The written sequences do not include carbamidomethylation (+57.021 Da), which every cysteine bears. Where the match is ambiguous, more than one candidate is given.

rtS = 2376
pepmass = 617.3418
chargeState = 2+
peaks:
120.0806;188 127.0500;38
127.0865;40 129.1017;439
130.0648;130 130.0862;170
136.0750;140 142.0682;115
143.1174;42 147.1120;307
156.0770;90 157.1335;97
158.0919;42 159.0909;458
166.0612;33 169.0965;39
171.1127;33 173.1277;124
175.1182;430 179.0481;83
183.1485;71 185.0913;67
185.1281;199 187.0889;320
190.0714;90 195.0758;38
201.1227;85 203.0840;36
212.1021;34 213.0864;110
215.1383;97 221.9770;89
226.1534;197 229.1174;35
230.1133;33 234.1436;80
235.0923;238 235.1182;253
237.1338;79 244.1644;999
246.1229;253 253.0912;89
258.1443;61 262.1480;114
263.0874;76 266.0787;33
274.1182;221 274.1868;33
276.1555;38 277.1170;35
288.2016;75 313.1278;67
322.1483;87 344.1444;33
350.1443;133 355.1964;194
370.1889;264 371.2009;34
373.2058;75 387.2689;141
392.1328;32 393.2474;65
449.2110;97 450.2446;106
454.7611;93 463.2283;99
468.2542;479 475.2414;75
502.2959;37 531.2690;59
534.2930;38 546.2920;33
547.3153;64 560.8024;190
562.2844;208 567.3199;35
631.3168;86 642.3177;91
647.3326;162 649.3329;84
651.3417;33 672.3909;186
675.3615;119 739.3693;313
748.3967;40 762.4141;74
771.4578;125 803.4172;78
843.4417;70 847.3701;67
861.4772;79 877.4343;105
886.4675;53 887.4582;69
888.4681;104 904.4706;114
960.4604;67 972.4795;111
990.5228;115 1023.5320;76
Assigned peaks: 147.1120 = y1 +K | 244.1644 = y2 +P | 373.2058 = y3 +E | 672.3909 = y6 +SIV | 771.4578 = y7 +V | 454.7611 = y8²⁺ +H | 1023.5320 = y9 +D | 560.8024 = y10²⁺ +P | 463.2283 = b4 | 649.3329 = b6 +VS | 762.4141 = b7 +I | 861.4772 = b8 +V | 990.5228 = b9 +E | 129.1017 = y1-H2O | 130.0862 = y1-NH3 | 226.1534 = y2-H2O | 355.1964 = y3-H2O | 631.3168 = b6-H2O | 183.1485 = a2 | 350.1443 = int. PDH | 449.2110 = int. PDHV
Peptide candidates:
1. LPDHVSIVEPK 99%
Modified residues: none | Elemental formula: C56H92N14O17 | Monoisotopic mass: 1232.6765 Da | Mass error: -6.0 ppm | Intensity explained: 31% | Bond coverage: 10 of 10 | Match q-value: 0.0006 | Protein match: Small ribosomal subunit protein uS3 (Rps3, P62908)

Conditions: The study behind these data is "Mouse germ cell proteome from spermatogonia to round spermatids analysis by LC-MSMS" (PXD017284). The sample was sourced from Mus musculus. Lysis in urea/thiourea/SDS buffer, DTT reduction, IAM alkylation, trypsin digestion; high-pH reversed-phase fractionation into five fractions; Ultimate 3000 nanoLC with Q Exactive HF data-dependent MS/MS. The sample: material: male germ cells; fraction: fraction 1. Protease: trypsin. Spectra from Q Exactive HF, fragmentation method HCD.